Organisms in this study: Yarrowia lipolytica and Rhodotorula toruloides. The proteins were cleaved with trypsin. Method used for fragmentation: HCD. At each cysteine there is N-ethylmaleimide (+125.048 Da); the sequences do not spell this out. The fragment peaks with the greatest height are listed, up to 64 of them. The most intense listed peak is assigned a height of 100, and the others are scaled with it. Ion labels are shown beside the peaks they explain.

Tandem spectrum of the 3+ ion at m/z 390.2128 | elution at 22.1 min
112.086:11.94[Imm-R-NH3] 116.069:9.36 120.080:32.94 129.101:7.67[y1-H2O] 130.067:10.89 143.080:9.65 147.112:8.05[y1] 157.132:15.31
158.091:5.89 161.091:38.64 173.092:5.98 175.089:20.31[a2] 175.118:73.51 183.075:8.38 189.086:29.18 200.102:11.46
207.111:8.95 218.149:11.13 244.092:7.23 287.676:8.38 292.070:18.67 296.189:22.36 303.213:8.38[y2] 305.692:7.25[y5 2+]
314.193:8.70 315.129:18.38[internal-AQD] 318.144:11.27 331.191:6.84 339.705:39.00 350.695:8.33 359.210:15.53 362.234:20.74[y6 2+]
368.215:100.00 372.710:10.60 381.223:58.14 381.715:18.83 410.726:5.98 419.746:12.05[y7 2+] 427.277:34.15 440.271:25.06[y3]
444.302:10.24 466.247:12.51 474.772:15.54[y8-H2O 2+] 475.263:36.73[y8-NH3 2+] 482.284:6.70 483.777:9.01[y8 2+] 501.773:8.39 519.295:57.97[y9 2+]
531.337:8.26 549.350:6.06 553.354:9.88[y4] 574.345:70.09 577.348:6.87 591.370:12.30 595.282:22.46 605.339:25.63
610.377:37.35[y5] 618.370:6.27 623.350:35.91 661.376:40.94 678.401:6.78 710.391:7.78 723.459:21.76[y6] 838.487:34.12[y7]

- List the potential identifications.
  MAQDLGLHRK, probability 99%

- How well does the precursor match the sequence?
  Theoretical m/z 390.2134; mass error -1.4 ppm.

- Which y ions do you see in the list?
  y1, y2, y3, y4, y5, y6, y7, y8 and y9.

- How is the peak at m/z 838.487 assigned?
  m/z 838.487 corresponds to y7, i.e. the last 7 residues (DLGLHRK), charge 1+.